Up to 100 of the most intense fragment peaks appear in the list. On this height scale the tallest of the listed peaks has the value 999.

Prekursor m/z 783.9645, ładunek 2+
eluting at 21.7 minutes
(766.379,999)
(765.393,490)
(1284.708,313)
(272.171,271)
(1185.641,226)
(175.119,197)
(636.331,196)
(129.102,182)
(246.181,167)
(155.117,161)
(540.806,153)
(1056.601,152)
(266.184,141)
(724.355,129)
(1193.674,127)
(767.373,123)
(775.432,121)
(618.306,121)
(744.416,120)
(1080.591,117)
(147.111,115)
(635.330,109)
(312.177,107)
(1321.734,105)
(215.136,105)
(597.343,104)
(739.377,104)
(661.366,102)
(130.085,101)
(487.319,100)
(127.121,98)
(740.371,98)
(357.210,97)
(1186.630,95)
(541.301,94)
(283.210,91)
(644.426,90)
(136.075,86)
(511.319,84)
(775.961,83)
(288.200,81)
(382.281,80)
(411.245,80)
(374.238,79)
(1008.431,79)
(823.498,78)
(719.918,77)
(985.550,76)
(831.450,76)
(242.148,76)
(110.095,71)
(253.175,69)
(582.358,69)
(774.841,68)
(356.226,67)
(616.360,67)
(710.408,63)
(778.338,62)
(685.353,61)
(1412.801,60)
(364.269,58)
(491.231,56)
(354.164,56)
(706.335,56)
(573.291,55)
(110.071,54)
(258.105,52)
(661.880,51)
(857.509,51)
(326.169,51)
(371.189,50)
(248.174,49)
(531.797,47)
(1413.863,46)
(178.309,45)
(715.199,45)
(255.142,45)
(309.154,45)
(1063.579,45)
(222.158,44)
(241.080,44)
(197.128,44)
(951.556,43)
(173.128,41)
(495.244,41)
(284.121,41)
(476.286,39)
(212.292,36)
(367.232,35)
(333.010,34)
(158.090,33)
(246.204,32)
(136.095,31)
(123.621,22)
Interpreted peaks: y_1 = 147.11, y_2 = 246.18, y_3 = 374.24, y_4 = 487.32, y_5 = 616.36, y_6 = 744.42, y_7 = 857.51, y_8 = 985.55, y_9 = 1056.60, y_10 = 1185.64, y_11 = 1284.71, y_12 = 1412.80, b_1 = 155.12, b_2 = 283.21, b_3 = 382.28, b_4 = 511.32, b_5 = 582.36, b_6 = 710.41, b_7 = 823.50, b_8 = 951.56, b_8++ = 476.29, b_9 = 1080.59, b_9++ = 540.81, b_10 = 1193.67, b_10++ = 597.34, b_11 = 1321.73, b_11++ = 661.37, y_1-H2O = 129.10, y_1-NH3 = 130.09, y_3-H2O = 356.23, y_3-NH3 = 357.21, b_2-NH3 = 266.18, b_3-H2O = 364.27, b_9-NH3 = 1063.58, b_9-H2O++ = 531.80, a_1 = 127.12, prec-NH3++ = 775.43, internal LQE = 371.19
Top candidate: [+26.0157]-KKVEAQLQELQVK
Confidence: 90%
Intensity explained: 42%
Observed mass: 1565.914 Da
Residues whose order the peaks leave open: none

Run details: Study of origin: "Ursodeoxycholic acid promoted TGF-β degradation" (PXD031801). The sample was prepared from Mus musculus. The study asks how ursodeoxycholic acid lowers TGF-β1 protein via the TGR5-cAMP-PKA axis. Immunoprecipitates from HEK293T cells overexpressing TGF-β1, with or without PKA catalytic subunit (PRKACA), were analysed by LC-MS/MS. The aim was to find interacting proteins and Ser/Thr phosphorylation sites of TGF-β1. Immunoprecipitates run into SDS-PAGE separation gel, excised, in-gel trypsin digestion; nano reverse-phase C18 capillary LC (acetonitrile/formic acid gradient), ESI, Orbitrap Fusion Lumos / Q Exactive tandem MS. The sample was digested using trypsin. These are HCD spectra acquired on Orbitrap Fusion Lumos.